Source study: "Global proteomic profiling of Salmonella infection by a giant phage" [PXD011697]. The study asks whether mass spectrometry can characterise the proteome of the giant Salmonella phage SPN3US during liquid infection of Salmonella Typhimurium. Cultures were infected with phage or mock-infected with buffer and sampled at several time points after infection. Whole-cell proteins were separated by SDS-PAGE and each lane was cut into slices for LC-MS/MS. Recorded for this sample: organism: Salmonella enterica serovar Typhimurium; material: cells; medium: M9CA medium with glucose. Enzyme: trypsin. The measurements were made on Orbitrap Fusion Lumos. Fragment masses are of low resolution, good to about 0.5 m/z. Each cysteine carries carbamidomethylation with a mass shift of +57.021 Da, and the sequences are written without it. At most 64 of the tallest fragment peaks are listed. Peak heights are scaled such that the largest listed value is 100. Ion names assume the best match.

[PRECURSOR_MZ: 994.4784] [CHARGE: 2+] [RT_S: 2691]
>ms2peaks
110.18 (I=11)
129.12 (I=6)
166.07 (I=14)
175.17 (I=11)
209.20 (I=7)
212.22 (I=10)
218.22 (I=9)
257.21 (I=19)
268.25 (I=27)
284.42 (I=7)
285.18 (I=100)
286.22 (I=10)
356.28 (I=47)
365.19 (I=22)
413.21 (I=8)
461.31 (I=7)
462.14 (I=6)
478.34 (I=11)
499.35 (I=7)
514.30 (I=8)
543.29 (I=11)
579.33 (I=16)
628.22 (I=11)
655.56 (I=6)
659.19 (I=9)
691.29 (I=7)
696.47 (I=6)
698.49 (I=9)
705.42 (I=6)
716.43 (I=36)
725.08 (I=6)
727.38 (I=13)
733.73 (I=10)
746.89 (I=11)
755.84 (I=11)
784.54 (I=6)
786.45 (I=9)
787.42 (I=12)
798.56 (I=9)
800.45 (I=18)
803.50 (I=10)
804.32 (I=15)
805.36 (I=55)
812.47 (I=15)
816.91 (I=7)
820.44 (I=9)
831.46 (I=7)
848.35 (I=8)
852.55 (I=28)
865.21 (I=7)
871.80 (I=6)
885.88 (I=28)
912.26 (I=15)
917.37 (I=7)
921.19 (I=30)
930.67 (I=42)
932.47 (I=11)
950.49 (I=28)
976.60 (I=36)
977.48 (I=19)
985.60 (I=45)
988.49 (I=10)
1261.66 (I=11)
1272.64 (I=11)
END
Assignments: 110.18 [immonium H], 129.12 [y1-H2O], 218.22 [y2], 257.21 [a2], 285.18 [b2], 356.28 [b3], 365.19 [y3], 413.21 [b4], 461.31 [y4-NH3], 478.34 [y4], 514.30 [b5], 579.33 [y5], 628.22 [b6], 698.49 [y6-H2O], 705.42 [b13^2+], 716.43 [y6], 727.38 [b7], 755.84 [b14^2+], 784.54 [b8], 812.47 [b15^2+], 816.91 [y15^2+], 831.46 [y7], 852.55 [y16^2+], 885.88 [b16^2+], 921.19 [y17^2+], 985.60 [precursor-H2O^2+], 1261.66 [y11], 1272.64 [b12]
Shortlist:
1) FHAGTNVGCGRDHTLFAK	0.99
Elemental formula: C86H130N28O25S
Calculated monoisotopic mass: 1986.9483 Da
Precursor error: -3.0 ppm
Intensity explained: 52%
Bond coverage: 14 of 17